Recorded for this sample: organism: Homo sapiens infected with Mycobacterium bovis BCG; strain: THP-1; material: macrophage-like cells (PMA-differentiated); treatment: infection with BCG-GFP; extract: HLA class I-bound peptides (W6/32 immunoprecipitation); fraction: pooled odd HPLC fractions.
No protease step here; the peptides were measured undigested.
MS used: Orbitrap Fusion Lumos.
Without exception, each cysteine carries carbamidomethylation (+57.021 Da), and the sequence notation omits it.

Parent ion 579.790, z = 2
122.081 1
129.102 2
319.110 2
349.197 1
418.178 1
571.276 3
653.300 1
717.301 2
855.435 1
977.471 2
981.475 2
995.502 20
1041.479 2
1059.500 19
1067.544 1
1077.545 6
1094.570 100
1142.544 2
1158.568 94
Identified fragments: 855.435: y(7) | 717.301: b(5) | 1041.479: b(8) | 653.300: b(5)-CH4SO | 571.276: precursor-NH3++ | 1158.568: precursor
Possible sequences:
#1 RM[Oxidation]YSYPARV: 90%
Modifications: oxidation on M2; Molecular formula: C51H79N15O14S; Calculated mass: 1157.5652 Da; Bond coverage: 3 of 8; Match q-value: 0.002; Order not shown by the fragments: R1-M2, Y3-Y5, P6-R8